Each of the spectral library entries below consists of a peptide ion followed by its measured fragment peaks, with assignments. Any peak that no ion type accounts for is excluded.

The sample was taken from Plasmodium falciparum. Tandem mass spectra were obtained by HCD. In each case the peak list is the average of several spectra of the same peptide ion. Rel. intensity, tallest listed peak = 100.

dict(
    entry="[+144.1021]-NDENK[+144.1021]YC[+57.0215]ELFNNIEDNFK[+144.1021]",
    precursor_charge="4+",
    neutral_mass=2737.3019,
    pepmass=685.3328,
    mz_values=[136.074, 145.106, 229.091, 230.075, 259.149, 262.116, 291.212, 374.176, 438.280, 445.231, 526.762, 535.297, 552.323, 606.778, 617.259, 650.324, 662.788, 667.350, 671.299, 727.841, 778.381, 779.373, 796.392, 801.376, 858.396, 889.459, 906.907, 915.418, 1341.593],
    intensity_values=[10, 15, 7, 5, 6, 7, 70, 15, 31, 18, 17, 8, 27, 24, 4, 5, 4, 21, 100, 44, 11, 8, 28, 7, 12, 5, 3, 4, 3],
    ann=["Y immonium", "cleaved tag", "int. NN", "int. DN", "b1", "int. FN", "y1", "b2", "y2", "b5++", "b6++", "y3-NH3", "y3", "b7++", "b4", "y4-NH3", "b8-NH3++", "y4", "b8++", "b9++", "y5-H2O", "y5-NH3", "y5", "b10++", "b11++", "b5", "b12-NH3++", "b12++", "b8"]
)
How sure: secure

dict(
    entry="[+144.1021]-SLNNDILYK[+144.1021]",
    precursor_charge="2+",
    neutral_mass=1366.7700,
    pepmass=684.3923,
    mz_values=[145.109, 204.146, 232.142, 291.215, 344.120, 454.278, 459.269, 545.314, 567.362, 573.312, 671.310, 675.389, 675.878, 680.446, 688.338, 784.399, 795.472, 801.421, 909.517, 914.507, 1023.557],
    intensity_values=[32, 7, 6, 82, 5, 100, 23, 5, 67, 23, 11, 10, 39, 47, 78, 5, 14, 25, 8, 17, 9],
    ann=["cleaved tag", "a1", "b1", "y1", "int. NND", "y2", "b3", "a4", "y3", "b4", "b5-NH3", "parent-H2O++", "parent-NH3++", "y4", "b5", "b6-NH3", "y5", "b6", "y6", "b7", "y7"]
)
How sure: secure

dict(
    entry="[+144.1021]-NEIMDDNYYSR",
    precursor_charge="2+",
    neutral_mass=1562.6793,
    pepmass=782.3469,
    mz_values=[104.053, 136.076, 145.109, 157.109, 158.092, 175.119, 230.077, 231.158, 245.125, 251.103, 259.152, 262.151, 345.104, 360.200, 388.195, 393.141, 408.188, 425.214, 473.285, 501.280, 588.276, 632.319, 684.308, 685.294, 702.320, 747.346, 773.342, 773.834, 817.348, 862.374, 915.348, 932.374, 976.415, 1063.415, 1139.483, 1176.499, 1287.530, 1305.542],
    intensity_values=[3, 51, 57, 3, 12, 47, 8, 11, 10, 3, 48, 11, 5, 22, 75, 6, 11, 10, 15, 45, 10, 14, 3, 6, 100, 22, 9, 10, 70, 20, 3, 37, 19, 75, 8, 42, 5, 28],
    ann=["M immonium", "Y immonium", "cleaved tag", "y1-H2O", "y1-NH3", "y1", "int. DN", "a1", "y2-NH3", "int. YS", "b1", "y2", "int. DDN", "a2", "b2", "int. DNY", "y3-NH3", "y3", "a3", "b3", "y4", "b4", "y5-H2O", "y5-NH3", "y5", "b5", "parent-H2O++", "parent-NH3++", "y6", "b6", "y7-NH3", "y7", "b7", "y8", "b8", "y9", "y10-H2O", "y10"]
)
How sure: secure